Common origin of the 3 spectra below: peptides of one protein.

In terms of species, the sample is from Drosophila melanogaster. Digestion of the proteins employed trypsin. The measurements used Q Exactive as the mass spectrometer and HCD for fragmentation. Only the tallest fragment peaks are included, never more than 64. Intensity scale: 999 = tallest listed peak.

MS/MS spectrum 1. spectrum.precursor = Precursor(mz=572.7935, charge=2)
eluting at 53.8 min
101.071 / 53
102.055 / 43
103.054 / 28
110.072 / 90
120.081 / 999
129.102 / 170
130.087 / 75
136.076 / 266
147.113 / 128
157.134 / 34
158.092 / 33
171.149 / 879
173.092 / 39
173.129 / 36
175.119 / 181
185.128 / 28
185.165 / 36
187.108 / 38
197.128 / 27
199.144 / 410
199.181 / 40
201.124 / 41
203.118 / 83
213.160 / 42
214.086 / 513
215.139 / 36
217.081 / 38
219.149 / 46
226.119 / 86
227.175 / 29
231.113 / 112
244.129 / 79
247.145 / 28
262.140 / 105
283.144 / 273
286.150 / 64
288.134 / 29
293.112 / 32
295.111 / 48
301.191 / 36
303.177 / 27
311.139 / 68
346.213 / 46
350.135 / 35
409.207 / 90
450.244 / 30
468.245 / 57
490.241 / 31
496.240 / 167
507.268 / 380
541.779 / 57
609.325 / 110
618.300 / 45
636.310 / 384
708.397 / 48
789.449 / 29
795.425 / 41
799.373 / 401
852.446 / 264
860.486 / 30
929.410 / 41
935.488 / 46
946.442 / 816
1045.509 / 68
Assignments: 175.119 -> y1; 303.177 -> y2; 450.244 -> y3; 507.268 -> y4; 636.310 -> y5; 799.373 -> y6; 946.442 -> y7; 1045.509 -> y8; 199.144 -> b2; 346.213 -> b3; 158.092 -> y1-NH3; 286.150 -> y2-NH3; 490.241 -> y4-NH3; 618.300 -> y5-H2O; 929.410 -> y7-NH3; 171.149 -> a2; 219.149 -> internal VF-CO; 247.145 -> internal VF; 283.144 -> internal FY-CO; 293.112 -> internal YE; 311.139 -> internal FY; 350.135 -> internal YEG; 101.071 -> imm(Q); 102.055 -> imm(E); 120.081 -> imm(F); 136.076 -> imm(Y)
Assignment: VVFYEGFQR
Confidence in the match: 0.99
Next best: none found

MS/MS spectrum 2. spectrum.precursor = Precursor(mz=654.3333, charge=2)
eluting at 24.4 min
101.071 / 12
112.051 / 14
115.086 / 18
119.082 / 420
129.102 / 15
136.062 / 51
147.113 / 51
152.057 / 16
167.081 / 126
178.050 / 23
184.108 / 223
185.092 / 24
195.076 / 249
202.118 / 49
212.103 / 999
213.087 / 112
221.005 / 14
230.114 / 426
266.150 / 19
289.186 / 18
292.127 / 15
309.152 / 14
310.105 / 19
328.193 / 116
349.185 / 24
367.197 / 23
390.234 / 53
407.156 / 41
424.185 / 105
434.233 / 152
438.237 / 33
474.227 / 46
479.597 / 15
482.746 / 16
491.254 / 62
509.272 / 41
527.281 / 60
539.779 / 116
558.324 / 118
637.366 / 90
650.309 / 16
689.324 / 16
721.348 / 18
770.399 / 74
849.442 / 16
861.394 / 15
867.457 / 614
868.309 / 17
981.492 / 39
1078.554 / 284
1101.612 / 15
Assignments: 147.113 -> y1; 289.186 -> y3; 390.234 -> y4; 558.324 -> y6; 328.193 -> y7²⁺; 770.399 -> y8; 867.457 -> y9; 434.233 -> y9²⁺; 981.492 -> y10; 491.254 -> y10²⁺; 1078.554 -> y11; 539.779 -> y11²⁺; 230.114 -> b2; 129.102 -> y1-H2O; 637.366 -> y7-H2O; 849.442 -> y9-H2O; 212.103 -> b2-H2O; 213.087 -> b2-NH3; 309.152 -> b3-H2O; 424.185 -> b4-NH3; 202.118 -> a2; 266.150 -> internal PPA; 367.197 -> internal PPAT; 438.237 -> internal PPATA; 509.272 -> internal PPATAA; 101.071 -> imm(Q)
Assignment: TQPNPDPPATAAK
Confidence in the match: 0.99
Next best: none found

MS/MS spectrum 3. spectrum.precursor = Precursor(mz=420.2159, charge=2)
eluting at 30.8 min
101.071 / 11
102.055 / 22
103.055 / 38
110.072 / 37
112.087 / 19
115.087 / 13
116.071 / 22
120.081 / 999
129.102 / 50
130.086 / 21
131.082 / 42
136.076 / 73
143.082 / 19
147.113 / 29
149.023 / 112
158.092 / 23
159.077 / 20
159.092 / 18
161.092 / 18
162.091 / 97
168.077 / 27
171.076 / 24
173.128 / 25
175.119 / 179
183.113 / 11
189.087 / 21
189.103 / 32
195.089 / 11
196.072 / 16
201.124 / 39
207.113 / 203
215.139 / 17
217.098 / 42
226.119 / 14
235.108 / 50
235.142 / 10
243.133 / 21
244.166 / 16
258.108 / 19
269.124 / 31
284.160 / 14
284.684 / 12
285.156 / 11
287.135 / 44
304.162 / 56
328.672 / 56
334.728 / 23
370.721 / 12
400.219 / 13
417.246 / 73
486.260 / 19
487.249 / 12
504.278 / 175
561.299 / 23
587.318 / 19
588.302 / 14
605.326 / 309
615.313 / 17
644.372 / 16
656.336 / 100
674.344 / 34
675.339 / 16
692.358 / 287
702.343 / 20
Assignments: 175.119 -> y1; 304.162 -> y2; 417.246 -> y3; 504.278 -> y4; 605.326 -> y5; 692.358 -> y6; 235.108 -> b2; 158.092 -> y1-NH3; 287.135 -> y2-NH3; 400.219 -> y3-NH3; 487.249 -> y4-NH3; 587.318 -> y5-H2O; 588.302 -> y5-NH3; 674.344 -> y6-H2O; 217.098 -> b2-H2O; 207.113 -> a2; 161.092 -> internal ST-CO; 171.076 -> internal ST-H2O; 173.128 -> internal SI-CO; 183.113 -> internal SI-H2O; 189.087 -> internal ST; 201.124 -> internal SI; 215.139 -> internal IE-CO; 243.133 -> internal IE; 102.055 -> imm(E); 112.087 -> imm(R-NH3); 120.081 -> imm(F)
Assignment: FSTSIER
Confidence in the match: 0.99
Next best: none found

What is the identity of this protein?
E3 SUMO-protein ligase RanBP2 (Nup358, A0A0B4K7J2).